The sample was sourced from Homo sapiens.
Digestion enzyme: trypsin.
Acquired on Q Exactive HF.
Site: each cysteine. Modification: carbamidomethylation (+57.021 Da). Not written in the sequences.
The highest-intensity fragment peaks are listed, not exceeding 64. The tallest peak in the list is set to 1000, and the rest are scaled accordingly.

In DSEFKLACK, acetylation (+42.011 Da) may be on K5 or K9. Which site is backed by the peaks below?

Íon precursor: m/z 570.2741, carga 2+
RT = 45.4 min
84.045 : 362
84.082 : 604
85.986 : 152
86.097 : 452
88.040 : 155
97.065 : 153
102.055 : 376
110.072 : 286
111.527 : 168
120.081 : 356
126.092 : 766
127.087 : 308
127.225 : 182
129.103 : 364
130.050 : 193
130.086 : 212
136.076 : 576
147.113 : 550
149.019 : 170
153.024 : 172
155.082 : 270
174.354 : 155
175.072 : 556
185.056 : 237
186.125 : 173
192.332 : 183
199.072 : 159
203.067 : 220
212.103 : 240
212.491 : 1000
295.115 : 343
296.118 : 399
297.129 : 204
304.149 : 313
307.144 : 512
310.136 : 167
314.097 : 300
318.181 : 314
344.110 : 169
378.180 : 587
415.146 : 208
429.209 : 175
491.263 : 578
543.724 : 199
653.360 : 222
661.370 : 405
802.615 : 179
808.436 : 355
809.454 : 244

The modified residue is K5: DSEFK(+42.01)LACK. The observation of y1+ at 147.113, y3+ at 378.180 and y4+ at 491.263 is consistent with K5 and inconsistent with K9.

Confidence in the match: firm, 99%
Peak labels: imm E-H2O (84.045); imm K-NH3 (84.082); imm L/I (86.097); a1+ (88.040); imm E (102.055); imm F (120.081); imm K(ac)-NH3 (126.092); y1-H2O+ (129.103); y1-NH3+ (130.086); y1+ (147.113); a2+ (175.072); b2-H2O+ (185.056); b2+ (203.067); y2+ (307.144); b3-H2O+ (314.097); y3+ (378.180); y4+ (491.263); y5+ (661.370); y6+ (808.436)